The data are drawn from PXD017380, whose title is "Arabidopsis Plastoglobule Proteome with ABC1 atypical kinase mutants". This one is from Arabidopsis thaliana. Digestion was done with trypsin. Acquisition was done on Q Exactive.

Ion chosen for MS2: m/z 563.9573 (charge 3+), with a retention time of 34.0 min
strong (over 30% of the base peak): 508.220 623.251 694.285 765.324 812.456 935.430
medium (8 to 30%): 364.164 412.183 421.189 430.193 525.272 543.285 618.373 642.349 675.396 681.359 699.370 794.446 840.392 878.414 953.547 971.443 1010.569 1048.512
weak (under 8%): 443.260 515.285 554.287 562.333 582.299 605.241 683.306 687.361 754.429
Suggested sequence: AQETIVIGLAADSGC(+57.02)GK
Conf.: high
Competing matches: n/a
Formula: C70H120N20O26S
Theoretical neutral mass: 1688.8403 Da
Share of listed intensity explained: 81%
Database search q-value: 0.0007
Marked peaks: {"364.164": "y3", "421.189": "y4", "508.220": "y5", "623.251": "y6", "694.285": "y7", "765.324": "y8", "878.414": "y9", "935.430": "y10", "1048.512": "y11", "681.359": "y14^2", "430.193": "b4", "543.285": "b5", "642.349": "b6", "812.456": "b8", "605.241": "y6-18", "412.183": "b4-18", "525.272": "b5-18", "794.446": "b8-18", "515.285": "a5"}